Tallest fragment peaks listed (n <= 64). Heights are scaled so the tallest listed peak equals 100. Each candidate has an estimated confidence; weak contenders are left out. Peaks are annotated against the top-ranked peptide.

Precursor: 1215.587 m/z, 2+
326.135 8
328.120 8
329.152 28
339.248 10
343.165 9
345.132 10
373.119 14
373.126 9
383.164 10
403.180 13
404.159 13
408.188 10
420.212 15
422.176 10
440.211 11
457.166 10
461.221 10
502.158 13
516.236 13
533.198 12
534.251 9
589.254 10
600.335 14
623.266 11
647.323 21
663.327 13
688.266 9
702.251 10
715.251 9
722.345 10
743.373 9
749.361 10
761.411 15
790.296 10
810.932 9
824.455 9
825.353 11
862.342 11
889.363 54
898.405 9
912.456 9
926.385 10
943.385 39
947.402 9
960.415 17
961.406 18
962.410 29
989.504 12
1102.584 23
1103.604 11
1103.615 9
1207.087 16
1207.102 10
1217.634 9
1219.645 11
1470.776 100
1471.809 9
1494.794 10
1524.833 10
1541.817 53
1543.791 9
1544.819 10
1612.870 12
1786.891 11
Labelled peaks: 1470.776 -> y13, 889.363 -> b8, 1541.817 -> y14, 943.385 -> b9-NH3, 329.152 -> b3, 1102.584 -> y9, 647.323 -> y5, 960.415 -> b9, 1207.087 -> parent-NH3++, 403.180 -> y3-NH3, 516.236 -> y4-H2O, 404.159 -> internal M(ox)NAA, 1612.870 -> y15, 989.504 -> y8, 1217.634 -> y10, 343.165 -> internal NVE, 534.251 -> y4, 743.373 -> y6-NH3
Sequences that fit:
* DVNVEM(ox)NAAPGVDLTQLLNNMR: good
Modified residues: oxidation on M6
Molecular formula: C100H168N30O36S2
Backbone bonds with an ion: 9 of 21
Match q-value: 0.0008

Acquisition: Peptides were generated by digestion with Asp-N. For these measurements the instrument was timsTOF fleX MALDI-2.